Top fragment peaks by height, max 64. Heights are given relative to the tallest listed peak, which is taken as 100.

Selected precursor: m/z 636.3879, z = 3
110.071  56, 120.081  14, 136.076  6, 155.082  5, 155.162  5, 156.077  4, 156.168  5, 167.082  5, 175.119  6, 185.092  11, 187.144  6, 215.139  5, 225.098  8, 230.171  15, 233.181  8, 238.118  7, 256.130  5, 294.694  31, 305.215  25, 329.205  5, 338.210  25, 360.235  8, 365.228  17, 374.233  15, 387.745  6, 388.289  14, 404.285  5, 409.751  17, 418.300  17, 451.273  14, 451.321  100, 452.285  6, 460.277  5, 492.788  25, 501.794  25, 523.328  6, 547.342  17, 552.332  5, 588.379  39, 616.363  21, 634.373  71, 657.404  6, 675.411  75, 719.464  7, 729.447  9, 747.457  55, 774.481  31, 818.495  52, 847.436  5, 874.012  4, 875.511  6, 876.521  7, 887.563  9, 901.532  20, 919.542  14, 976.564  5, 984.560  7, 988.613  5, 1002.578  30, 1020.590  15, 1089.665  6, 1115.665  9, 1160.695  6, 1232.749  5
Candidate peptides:
  [+304.2071]-LESIATTLVSHK[+304.2071], 0.99
Mods: a TMTpro tag on the N-terminus and a TMTpro tag on K12
Elemental formula: C73[13C]14H149N17[15N]4O25
Monoisotopic mass: 1906.1385 Da
Mass error: +1.8 ppm
Explained intensity: 73%
Bond coverage: 11 of 11
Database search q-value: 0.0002
Species: Homo sapiens
Residues whose order the peaks leave open: none
Labelled peaks: 451.32 = y1, 675.41 = y3, 634.37 = b3, 110.07 = imm H, 747.46 = b4, 818.50 = b5, 588.38 = y2, 294.69 = y2(2+), 774.48 = y4, 1002.58 = b7-H2O, 305.22 = whole tag, 338.21 = y3(2+), 616.36 = b3-H2O, 901.53 = b6-H2O, 418.30 = b1, 547.34 = b2, 1020.59 = b7, 919.54 = b6, 729.45 = b4-H2O, 1115.67 = b8-H2O, 887.56 = y5, 225.10 = internal-SH, 719.46 = a4, 387.75 = y4(2+), 657.40 = y3-H2O, 1089.67 = y7, 187.14 = internal-TL-CO, 1160.70 = y8, 988.61 = y6, 215.14 = internal-TL, 329.21 = y3-H2O(2+), 1232.75 = b9

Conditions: This one is from Homo sapiens. The enzyme used for digestion was trypsin. The spectra were recorded with HCD fragmentation.